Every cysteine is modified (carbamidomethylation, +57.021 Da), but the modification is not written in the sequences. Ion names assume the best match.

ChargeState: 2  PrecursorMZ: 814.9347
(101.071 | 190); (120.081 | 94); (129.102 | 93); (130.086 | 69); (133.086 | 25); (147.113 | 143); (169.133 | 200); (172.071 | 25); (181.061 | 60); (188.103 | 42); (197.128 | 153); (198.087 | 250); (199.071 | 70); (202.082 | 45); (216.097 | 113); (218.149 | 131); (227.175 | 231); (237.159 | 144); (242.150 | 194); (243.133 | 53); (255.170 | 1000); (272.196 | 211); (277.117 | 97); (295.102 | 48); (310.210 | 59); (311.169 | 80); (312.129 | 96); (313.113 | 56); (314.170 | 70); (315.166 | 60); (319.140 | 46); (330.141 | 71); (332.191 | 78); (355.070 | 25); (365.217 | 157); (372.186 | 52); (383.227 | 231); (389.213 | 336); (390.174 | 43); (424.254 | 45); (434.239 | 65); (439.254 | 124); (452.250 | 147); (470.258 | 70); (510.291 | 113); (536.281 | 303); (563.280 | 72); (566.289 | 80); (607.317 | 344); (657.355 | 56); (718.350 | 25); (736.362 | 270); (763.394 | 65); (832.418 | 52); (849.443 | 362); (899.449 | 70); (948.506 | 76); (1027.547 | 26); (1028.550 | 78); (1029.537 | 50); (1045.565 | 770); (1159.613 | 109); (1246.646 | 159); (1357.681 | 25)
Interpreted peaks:
imm Q	101.071
imm F	120.081
y1-H2O	129.102
y1-NH3	130.086
y1	147.113
int PV-CO	169.133
int GN	172.071
int QS-CO	188.103
int PV	197.128
int QS-H2O	198.087
int SN	202.082
int QS	216.097
y2	218.149
a2	227.175
b2-H2O	237.159
int LQ	242.150
int LE	243.133
b2	255.170
int PVL	310.210
int NPV	311.169
int QSN-H2O	312.129
int LEA	314.170
y3-NH3	315.166
int FGN	319.140
int QSN	330.141
y3	332.191
b3-H2O	365.217
y4-NH3	372.186
b3	383.227
y4	389.213
int AFGN	390.174
int NPVL	424.254
int PVLE	439.254
b4-H2O	452.250
b4	470.258
int PVLEA	510.291
y5	536.281
b5-H2O	566.289
y6	607.317
int PVLEAF	657.355
y7-H2O	718.350
y7	736.362
b7-NH3	763.394
y8-NH3	832.418
y8	849.443
y9	948.506
y10-H2O	1027.547
y10	1045.565
y11	1159.613
y12	1246.646
y13-NH3	1357.681
Proposed peptide: [Formyl]-LLQSNPVLEAFGNAK
Posterior probability: 0.80
Measured neutral mass: 1627.855 Da

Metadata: The sample was obtained from Mus musculus. Protein digestion was performed with trypsin. The fragmentation method was HCD, and the measurements were made on Q Exactive HF.